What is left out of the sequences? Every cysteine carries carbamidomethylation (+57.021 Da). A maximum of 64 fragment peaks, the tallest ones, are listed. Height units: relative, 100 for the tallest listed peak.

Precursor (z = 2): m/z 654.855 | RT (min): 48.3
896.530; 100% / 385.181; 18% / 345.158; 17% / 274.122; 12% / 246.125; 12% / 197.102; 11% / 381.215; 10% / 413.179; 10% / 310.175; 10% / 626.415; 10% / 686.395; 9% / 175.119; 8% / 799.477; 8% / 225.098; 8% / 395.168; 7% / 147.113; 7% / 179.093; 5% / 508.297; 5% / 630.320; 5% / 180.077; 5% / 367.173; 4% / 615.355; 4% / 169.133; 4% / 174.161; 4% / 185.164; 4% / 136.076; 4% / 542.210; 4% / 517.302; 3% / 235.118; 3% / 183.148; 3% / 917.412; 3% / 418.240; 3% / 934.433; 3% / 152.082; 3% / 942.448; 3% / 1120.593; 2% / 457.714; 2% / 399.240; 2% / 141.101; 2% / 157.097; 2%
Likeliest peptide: STSHPLAAQAGLR, 0.99
Modified residues: none
Elemental formula: C55H93N19O18
Monoisotopic mass: 1307.6946 Da
Explained intensity: 56%
Backbone bonds with an ion: 6 of 12
Protein's organism: Cupriavidus metallidurans
Measured neutral mass: 1307.695 Da
Cleavage: one end was not made by the enzyme
Order not shown by the fragments: S1-S3, A8-L12
What each peak is: 175.119 y1, 197.102 int SH-CO, 225.098 int SH, 235.118 int HP, 385.181 a4, 395.168 b4-H2O, 413.179 b4, 517.302 y10 2+, 615.355 y6, 686.395 y7, 799.477 y8, 896.530 y9

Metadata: The biological material was derived from Cupriavidus metallidurans CH34. The sample: medium: Tris-buffered mineral salt medium with sodium gluconate. Proteins were cut into peptides with trypsin. MS/MS on Orbitrap Exploris 480, fragmentation by HCD.